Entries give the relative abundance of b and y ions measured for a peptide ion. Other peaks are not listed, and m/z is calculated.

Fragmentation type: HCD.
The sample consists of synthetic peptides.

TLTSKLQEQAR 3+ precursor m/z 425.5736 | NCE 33
-----
744.400 = 100 [y6]
631.316 = 77 [y5]
436.751 = 39 [y7²⁺]
530.791 = 39 [y9²⁺]
503.257 = 30 [y4]
480.267 = 24 [y8²⁺]
215.139 = 18 [b2]
872.495 = 16 [y7]
374.215 = 15 [y3]
175.119 = 10 [y1]
959.527 = 7 [y8]
246.156 = 6 [y2]
587.333 = 4 [y10²⁺]
-----

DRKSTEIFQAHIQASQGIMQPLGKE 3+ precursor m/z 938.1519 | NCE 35
-----
543.314 = 100 [y5]
949.479 = 91 [b17²⁺]
657.333 = 90 [b11²⁺]
333.177 = 64 [y3]
276.155 = 41 [y2]
1176.601 = 41 [b10]
777.905 = 37 [b13²⁺]
813.423 = 35 [b14²⁺]
1006.021 = 33 [b18²⁺]
713.875 = 30 [b12²⁺]
1105.564 = 28 [b9]
1135.571 = 28 [b20²⁺]
148.060 = 27 [y1]
920.969 = 24 [b16²⁺]
1071.542 = 23 [b19²⁺]
717.353 = 21 [b6]
977.505 = 20 [b8]
830.437 = 20 [b7]
992.009 = 19 [y18²⁺]
446.261 = 17 [y4]
802.413 = 15 [y7]
588.804 = 13 [b10²⁺]
972.518 = 13 [y9]
918.475 = 13 [y17²⁺]
553.285 = 9 [b9²⁺]
-----

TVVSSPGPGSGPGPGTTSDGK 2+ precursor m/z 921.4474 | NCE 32
-----
684.823 = 100 [y16²⁺]
1368.639 = 73 [y16]
201.123 = 43 [b2]
916.437 = 28 [y10]
1214.565 = 26 [y14]
607.786 = 25 [y14²⁺]
973.458 = 23 [y11]
762.363 = 17 [y8]
300.192 = 16 [b3]
728.339 = 13 [y17²⁺]
1271.586 = 13 [y15]
1542.703 = 12 [y18]
204.134 = 12 [y2]
636.297 = 9 [y15²⁺]
1455.671 = 8 [y17]
507.241 = 8 [y5]
1060.491 = 8 [y12]
608.289 = 6 [y6]
406.193 = 6 [y4]
1117.512 = 5 [y13]
819.384 = 5 [y9]
387.224 = 5 [b4]
1641.771 = 3 [y19]
319.161 = 3 [y3]
-----